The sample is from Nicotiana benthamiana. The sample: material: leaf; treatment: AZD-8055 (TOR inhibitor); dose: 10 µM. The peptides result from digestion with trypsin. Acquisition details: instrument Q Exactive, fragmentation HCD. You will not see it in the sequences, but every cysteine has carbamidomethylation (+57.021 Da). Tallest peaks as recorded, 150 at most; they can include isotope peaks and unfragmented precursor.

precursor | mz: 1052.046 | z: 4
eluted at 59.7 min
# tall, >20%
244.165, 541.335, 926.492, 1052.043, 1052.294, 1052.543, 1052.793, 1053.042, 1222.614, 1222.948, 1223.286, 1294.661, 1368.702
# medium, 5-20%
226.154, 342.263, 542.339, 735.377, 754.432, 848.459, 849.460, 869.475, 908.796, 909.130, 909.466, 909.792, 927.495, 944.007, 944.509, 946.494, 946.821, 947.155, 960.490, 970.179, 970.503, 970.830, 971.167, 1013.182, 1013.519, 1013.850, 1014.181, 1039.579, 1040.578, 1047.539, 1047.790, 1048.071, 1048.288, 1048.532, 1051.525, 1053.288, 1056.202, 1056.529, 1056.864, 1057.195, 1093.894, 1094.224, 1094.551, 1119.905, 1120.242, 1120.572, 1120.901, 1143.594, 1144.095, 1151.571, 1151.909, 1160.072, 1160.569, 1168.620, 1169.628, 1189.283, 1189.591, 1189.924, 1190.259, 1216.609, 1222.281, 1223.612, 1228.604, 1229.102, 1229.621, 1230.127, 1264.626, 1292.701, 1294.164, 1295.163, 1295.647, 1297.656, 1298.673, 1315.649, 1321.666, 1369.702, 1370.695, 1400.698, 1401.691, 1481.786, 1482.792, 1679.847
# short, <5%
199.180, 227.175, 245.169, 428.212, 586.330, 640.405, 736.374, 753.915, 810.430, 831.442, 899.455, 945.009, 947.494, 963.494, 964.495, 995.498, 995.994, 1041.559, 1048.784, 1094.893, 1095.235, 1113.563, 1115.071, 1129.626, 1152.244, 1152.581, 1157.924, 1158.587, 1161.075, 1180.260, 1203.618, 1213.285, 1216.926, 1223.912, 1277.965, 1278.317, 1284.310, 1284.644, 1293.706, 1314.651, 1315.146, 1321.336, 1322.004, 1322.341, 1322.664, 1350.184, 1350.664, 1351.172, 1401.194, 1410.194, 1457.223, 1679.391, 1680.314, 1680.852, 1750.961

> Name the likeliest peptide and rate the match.
* ILENAGHLPLAYITATAHGLNDTAEHLAEELGDNVPSLPK - 99%

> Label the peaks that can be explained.
parent^4+2i at 1052.54; parent^4+i at 1052.29; parent^4+3i at 1052.79; parent^4 at 1052.04; y5 at 541.34; y2 at 244.17; b25^2+i at 1294.66; b35^3+2i at 1222.95; y9 at 926.49; y13 at 1368.70; b35^3+i at 1222.61; b35^3+3i at 1223.29; b30^3+i at 1056.53; b26^3+i at 909.13; b30^3+2i at 1056.86; b25^2 at 1294.16; b30^3 at 1056.20; b25^2+2i at 1295.16; b27^3+i at 946.82; b8 at 848.46; b26^3 at 908.80; y32^3+i at 1120.24; b35^3 at 1222.28; y13+i at 1369.70; y10 at 1039.58; b26^3+2i at 909.47; y23^2+i at 1229.10; y23^2 at 1228.60; b29^3+i at 1013.52; b27^3 at 946.49; y12 at 1297.66; parent-NH3^4 at 1047.79; b29^3+2i at 1013.85; b31^3+2i at 1094.55; b30^3+3i at 1057.20; y22^2 at 1160.07; y11 at 1168.62; y9+i at 927.50; y22^2+i at 1160.57; b31^3+i at 1094.22; b28^3 at 970.18; b27^3+2i at 947.16; b31^3 at 1093.89; y5+i at 542.34; y32^3+3i at 1120.90; b29^3+3i at 1014.18; y27^2 at 1400.70; b22^2+i at 1144.10; y22-NH3^2 at 1151.57; b8+i at 849.46; b7 at 735.38; y32^3 at 1119.91; b38^3+i at 1321.67; b18^2+i at 944.51; b12 at 1292.70; y27^2+2i at 1401.69; y14 at 1481.79; y14+i at 1482.79; y32^3+2i at 1120.57; y10+i at 1040.58; b29^3 at 1013.18; y2-H2O at 226.15; y11+i at 1169.63; parent-H2O^4 at 1047.54; b18^2 at 944.01; y18^2 at 960.49; y25^2+2i at 1315.65; y13+2i at 1370.70; y8 at 869.48; b22^2 at 1143.59; y27^2+i at 1401.19; y25^2 at 1314.65; y38^4 at 995.50; b38^3+2i at 1322.00; b38^3 at 1321.34; b11 at 1129.63; y22^2+2i at 1161.08; b38^3+3i at 1322.34; y25^2+i at 1315.15; a2 at 199.18; y6 at 640.41; b27^3+3i at 947.49; b8-NH3 at 831.44; b2 at 227.18; b7+i at 736.37; b31^3+3i at 1094.89; b12+i at 1293.71; y26^2 at 1350.18; y2+i at 245.17; b18^2+2i at 945.01; b14^2 at 753.92; b10-NH3 at 1041.56; int(LENA) at 428.21; y28^2 at 1457.22